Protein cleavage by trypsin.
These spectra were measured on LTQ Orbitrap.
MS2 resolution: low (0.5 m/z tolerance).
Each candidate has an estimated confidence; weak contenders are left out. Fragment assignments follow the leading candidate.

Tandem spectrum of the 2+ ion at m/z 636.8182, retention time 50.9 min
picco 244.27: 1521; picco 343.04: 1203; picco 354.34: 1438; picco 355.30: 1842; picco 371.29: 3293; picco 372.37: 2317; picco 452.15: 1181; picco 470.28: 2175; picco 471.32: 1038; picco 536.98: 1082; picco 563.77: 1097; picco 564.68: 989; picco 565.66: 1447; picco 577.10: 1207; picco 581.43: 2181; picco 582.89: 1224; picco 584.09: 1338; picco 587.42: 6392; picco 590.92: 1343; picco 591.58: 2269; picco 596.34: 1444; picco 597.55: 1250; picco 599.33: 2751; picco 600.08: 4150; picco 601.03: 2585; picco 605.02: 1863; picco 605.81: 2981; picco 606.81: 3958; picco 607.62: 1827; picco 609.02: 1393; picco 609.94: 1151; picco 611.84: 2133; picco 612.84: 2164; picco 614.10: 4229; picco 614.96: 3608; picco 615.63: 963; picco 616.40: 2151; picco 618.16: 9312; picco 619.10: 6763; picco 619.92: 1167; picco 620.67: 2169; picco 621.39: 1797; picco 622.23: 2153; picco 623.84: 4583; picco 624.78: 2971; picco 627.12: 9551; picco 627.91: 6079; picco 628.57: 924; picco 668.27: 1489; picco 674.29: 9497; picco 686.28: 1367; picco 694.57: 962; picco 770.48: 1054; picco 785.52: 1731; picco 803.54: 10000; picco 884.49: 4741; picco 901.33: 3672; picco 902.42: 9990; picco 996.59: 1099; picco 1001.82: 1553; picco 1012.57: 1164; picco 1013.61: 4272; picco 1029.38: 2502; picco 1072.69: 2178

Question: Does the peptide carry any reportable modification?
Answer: Yes. Modification list: carbamidomethylation on C1.

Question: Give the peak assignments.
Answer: 244.27 y2 | 355.30 y3-NH3 | 371.29 b3-H2O | 770.48 y7 | 884.49 y8 | 901.33 b8 | 1013.61 y9 | 1029.38 b9

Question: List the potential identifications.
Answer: C[Carbamidomethyl]VENGELVQPK (confidence 99%)

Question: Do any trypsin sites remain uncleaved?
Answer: Zero.